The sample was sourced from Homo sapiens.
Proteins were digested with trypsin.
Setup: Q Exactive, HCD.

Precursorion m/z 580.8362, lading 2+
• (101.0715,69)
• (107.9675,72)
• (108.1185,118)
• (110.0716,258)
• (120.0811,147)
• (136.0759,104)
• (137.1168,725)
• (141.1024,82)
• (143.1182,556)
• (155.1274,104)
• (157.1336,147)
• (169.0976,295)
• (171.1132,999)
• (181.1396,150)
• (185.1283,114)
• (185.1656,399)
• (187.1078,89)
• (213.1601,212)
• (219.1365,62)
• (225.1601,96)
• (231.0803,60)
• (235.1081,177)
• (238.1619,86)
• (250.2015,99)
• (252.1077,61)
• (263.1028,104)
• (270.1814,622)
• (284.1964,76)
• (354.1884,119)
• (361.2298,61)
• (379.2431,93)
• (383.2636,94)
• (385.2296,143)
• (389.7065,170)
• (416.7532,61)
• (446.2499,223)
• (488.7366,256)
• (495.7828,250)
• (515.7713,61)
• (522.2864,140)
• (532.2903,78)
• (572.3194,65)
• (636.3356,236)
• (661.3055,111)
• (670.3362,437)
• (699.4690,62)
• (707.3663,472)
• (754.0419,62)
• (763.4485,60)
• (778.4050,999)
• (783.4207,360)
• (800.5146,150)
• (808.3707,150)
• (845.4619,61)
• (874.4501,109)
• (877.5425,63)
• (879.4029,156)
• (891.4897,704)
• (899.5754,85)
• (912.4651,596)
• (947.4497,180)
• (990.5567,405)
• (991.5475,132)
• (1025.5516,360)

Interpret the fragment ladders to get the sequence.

Precursor record: m/z 580.8362 | charge 2+ | neutral mass 1159.658 Da.

y ladder, starting at 19.018 for water plus a proton, read from the C-terminus:
y1 181.1396: +162.1218 = R(+6.02)
y2 238.1619: +57.0223 = G
y3 385.2296: +147.0677 = F
y4 522.2864: +137.0568 = H
y5 636.3356: +114.0492 = N
y6 707.3663: +71.0307 = A
y7 778.4050: +71.0387 = A
y8 891.4897: +113.0847 = L/I
y9 990.5567: +99.0670 = V
Spacing between the final y ion and MH+: 170.11 = possibly A + V, or G + L/I

Reading from the N-terminal end, the b series starts at a proton (1.007):
b2 171.1132: +170.1059 = possibly A + V, or G + L/I
b3 270.1814: +99.0682 = V
b4 383.2636: +113.0822 = L/I

Partial sequence: <170.1059>VLAANHFGR[Label:13C(6)]. L = Leu or Ile.

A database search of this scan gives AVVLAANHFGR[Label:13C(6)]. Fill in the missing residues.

- AV: calculated 170.106, observed 170.1059
Its calculated mass is 1159.656 Da, and the precursor gives 1159.658.

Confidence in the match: secure, 99%
Peak identities: 181.1396 -> y1 +R[Label:13C(6)], 238.1619 -> y2 +G, 385.2296 -> y3 +F, 522.2864 -> y4 +H, 636.3356 -> y5 +N, 707.3663 -> y6 +A, 354.1884 -> y6²⁺, 778.4050 -> y7 +A, 389.7065 -> y7²⁺, 891.4897 -> y8 +L, 446.2499 -> y8²⁺, 990.5567 -> y9 +V, 495.7828 -> y9²⁺, 171.1132 -> b2 +AV, 270.1814 -> b3 +V, 383.2636 -> b4 +L, 143.1182 -> a2, 572.3194 -> precursor-NH3²⁺, 157.1336 -> int(LA-CO), 185.1283 -> int(LA), 185.1656 -> int(VL-CO), 213.1601 -> int(VL), 252.1077 -> int(NH), 284.1964 -> int(VLA), 110.0716 -> immonium H, 120.0811 -> immonium F